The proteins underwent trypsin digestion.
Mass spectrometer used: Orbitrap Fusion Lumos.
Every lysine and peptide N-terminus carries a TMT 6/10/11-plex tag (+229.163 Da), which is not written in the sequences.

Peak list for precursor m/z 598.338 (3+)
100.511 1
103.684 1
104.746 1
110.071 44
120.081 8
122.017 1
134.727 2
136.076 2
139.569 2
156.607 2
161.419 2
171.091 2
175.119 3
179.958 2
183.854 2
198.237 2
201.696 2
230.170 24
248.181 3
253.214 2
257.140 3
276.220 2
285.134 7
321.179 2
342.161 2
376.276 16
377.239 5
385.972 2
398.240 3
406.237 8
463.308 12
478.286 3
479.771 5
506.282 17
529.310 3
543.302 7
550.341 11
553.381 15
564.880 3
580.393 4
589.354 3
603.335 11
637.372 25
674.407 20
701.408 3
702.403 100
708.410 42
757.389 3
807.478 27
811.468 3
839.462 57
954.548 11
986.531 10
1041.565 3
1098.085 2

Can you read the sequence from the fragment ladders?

Precursor: m/z 598.338; charge: 3+; neutral mass: 1791.992 Da.

Starting from water plus a proton (19.018), the y series reads from the C-terminus:
y1 376.276: +357.258 = K(+229.16)
y2 463.308: +87.032 = S
y3 550.341: +87.033 = S
y4 637.372: +87.031 = S
y5 708.410: +71.038 = A
y6 807.478: +99.068 = V
y7 954.548: +147.070 = F
From the final y ion to the whole peptide (MH+): 838.45 = a stretch that the mass alone does not identify

Reading the b ions from the N-terminus, with a proton (1.007) as the start:
b1 377.239: +376.232 = F with the terminal +229.16
b2 506.282: +129.043 = E
b3 603.335: +97.053 = P
b4 702.403: +99.068 = V
b5 839.462: +137.059 = H
b6 986.531: +147.069 = F

Result: FEPVHFVASSSK, 1791.993 Da (calculated).

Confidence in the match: 0.99
Labelled peaks: 110.071 [imm H] | 120.081 [imm F] | 230.170 [whole tag] | 257.140 [int. HF-CO] | 285.134 [int. HF] | 376.276 [y(1)] | 377.239 [b(1)] | 463.308 [y(2)] | 478.286 [a(2)] | 506.282 [b(2)] | 543.302 [b(7)²⁺] | 550.341 [y(3)] | 603.335 [b(3)] | 637.372 [y(4)] | 674.407 [a(4)] | 702.403 [b(4)] | 708.410 [y(5)] | 807.478 [y(6)] | 811.468 [a(5)] | 839.462 [b(5)] | 954.548 [y(7)] | 986.531 [b(6)]